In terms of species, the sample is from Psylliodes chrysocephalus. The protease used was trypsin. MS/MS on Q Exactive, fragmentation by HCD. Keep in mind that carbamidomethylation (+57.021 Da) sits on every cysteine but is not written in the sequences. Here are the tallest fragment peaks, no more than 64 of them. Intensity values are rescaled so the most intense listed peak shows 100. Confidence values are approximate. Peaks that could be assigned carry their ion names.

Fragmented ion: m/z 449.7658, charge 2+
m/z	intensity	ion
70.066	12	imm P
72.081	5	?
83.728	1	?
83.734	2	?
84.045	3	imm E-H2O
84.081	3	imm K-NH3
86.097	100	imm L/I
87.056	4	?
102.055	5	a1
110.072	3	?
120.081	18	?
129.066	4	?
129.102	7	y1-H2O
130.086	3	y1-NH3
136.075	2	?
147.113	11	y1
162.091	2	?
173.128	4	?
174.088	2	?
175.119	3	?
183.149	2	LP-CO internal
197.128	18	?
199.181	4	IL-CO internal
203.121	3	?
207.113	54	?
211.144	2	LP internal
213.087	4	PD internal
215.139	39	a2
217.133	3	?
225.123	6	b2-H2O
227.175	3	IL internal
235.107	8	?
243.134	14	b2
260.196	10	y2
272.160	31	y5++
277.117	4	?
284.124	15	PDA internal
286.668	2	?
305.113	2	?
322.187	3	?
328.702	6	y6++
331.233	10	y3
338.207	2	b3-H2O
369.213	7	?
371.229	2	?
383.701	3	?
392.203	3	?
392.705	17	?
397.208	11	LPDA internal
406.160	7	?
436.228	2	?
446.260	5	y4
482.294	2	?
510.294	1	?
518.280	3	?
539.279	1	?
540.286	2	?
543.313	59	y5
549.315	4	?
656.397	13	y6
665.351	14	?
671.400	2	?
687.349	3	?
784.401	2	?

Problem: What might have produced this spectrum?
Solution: {"EILPDALK": "very high"}

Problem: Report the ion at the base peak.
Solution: m/z 86.097 = imm L/I; the immonium ion of leucine or isoleucine.